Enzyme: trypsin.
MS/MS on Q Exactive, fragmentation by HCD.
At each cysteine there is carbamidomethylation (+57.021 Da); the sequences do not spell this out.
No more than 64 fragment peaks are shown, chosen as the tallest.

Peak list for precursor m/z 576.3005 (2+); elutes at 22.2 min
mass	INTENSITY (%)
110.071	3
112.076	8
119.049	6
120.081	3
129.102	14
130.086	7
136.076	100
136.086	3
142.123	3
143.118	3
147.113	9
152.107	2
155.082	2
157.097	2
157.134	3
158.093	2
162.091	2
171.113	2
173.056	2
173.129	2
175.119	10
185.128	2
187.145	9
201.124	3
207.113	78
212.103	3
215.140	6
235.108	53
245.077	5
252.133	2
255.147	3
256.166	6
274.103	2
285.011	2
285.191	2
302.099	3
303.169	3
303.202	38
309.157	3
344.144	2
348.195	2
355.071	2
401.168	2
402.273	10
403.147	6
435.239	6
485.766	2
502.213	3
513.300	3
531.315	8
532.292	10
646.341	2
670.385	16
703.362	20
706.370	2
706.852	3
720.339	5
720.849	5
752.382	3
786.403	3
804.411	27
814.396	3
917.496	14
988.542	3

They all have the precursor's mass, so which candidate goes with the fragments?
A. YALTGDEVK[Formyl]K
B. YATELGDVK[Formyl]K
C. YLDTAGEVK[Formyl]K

Answer: A

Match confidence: 0.90
Fragment matches: 129.102 y(1)-H2O | 130.086 y(1)-NH3 | 136.076 imm Y | 147.113 y(1) | 157.134 internal AL-CO | 173.056 internal GD | 185.128 internal AL | 187.145 internal LT-CO | 207.113 a(2) | 215.140 internal LT | 235.108 b(2) | 245.077 internal DE | 256.166 internal VK[Formyl] | 274.103 internal TGD | 285.191 y(2)-H2O | 302.099 internal GDE | 303.202 y(2) | 344.144 internal DEV | 348.195 b(3) | 401.168 internal GDEV | 402.273 y(3) | 403.147 internal TGDE | 485.766 y(9)-H2O++ | 513.300 y(4)-H2O | 531.315 y(4) | 646.341 y(5) | 703.362 y(6) | 786.403 y(7)-H2O | 804.411 y(7) | 917.496 y(8) | 988.542 y(9)